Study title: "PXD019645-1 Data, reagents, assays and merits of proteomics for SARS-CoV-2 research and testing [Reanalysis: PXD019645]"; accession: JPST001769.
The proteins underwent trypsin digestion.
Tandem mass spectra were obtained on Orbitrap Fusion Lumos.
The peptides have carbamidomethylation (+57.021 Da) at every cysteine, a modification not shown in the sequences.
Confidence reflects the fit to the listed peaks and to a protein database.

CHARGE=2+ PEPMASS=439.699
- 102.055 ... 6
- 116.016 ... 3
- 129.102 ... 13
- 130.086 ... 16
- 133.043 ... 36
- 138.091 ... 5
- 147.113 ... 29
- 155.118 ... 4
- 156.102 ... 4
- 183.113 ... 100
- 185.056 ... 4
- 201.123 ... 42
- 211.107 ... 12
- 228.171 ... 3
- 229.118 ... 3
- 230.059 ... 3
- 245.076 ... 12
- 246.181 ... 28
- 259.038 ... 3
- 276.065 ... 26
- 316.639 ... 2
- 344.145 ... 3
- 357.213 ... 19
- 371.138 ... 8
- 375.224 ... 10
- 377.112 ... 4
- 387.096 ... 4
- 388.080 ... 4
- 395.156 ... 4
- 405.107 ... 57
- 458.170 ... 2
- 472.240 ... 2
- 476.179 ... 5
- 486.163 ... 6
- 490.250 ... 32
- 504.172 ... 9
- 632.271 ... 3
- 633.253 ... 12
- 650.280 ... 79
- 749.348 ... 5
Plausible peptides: {"EVCDEVK": "near certain"}
Molecular formula: C35H59N9O15S
Calculated mass: 877.3851 Da
Matched intensity: 78%
Cleavages seen: 6 of 6
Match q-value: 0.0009
Order taken from the database: none
Matched peaks: a1 at 102.06; y1-H2O at 129.10; y1-NH3 at 130.09; imm(C(cam)) at 133.04; y1 at 147.11; a2 at 201.12; b2-H2O at 211.11; y2-H2O at 228.17; b2 at 229.12; DE internal at 245.08; y2 at 246.18; CD internal at 276.07; y5-H2O++ at 316.64; DEV internal at 344.15; y3-H2O at 357.21; b3-H2O at 371.14; y3 at 375.22; CDE-H2O internal at 387.10; CDE internal at 405.11; y4-H2O at 472.24; a4 at 476.18; b4-H2O at 486.16; y4 at 490.25; b4 at 504.17; y5-H2O at 632.27; y5-NH3 at 633.25; y5 at 650.28; y6 at 749.35